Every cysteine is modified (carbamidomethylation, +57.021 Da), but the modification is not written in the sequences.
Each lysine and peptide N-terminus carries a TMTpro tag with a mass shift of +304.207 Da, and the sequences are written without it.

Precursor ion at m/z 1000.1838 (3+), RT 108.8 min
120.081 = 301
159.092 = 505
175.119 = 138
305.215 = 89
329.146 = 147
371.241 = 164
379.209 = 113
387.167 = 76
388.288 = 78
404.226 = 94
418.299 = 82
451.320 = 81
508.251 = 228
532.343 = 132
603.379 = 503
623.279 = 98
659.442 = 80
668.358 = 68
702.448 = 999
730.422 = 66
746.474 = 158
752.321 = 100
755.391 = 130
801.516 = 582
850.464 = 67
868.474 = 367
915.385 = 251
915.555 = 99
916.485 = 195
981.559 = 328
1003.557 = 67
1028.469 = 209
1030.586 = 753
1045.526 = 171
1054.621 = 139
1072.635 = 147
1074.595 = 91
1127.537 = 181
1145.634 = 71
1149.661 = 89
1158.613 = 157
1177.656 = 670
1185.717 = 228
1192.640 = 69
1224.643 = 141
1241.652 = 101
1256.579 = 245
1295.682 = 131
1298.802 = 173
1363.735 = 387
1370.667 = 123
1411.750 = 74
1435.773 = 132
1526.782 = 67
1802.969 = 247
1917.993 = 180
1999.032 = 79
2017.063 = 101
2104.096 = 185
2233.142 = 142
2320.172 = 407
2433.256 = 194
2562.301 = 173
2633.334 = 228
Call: TFDSLIQDALDGLM[Oxidation]LEGENIVSAAR
How sure: secure, 99%
Modifications: oxidation on M14
Elemental formula: C123[13C]7H213N31[15N]2O45S
Mass error: +0.2 ppm
Matched intensity: 21%
Source protein: Exocyst complex component 7 (Exoc7, O54922)
Residues: 312-336
Organism: Rattus norvegicus
Order taken from the database: T1-D3, Q7-D8, L10-M14, G17-E18, N19-V21, S22-A24
Fragment ions:
mz,ion
120.081,imm. F
175.119,y1
305.215,cleaved tag
404.226,y4
668.358,b3
730.422,y7
755.391,b4
850.464,b5-H2O
868.474,b5
916.485,y9
981.559,b6
1045.526,y10
1158.613,y11
1224.643,b8
1241.652,y12-CH4SO
1295.682,b9
1411.750,y14-CH4SO
1526.782,y15-CH4SO

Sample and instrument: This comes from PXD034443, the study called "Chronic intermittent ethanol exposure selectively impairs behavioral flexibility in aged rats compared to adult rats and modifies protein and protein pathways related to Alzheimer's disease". Sample species: Rattus norvegicus. The sample: material: hippocampus; time: young adult (8 weeks old at start); tmt mix: ethanol gavage and water gavage rats; fraction: 3. The peptides come from proteins digested with trypsin. Instrument = Q Exactive HF.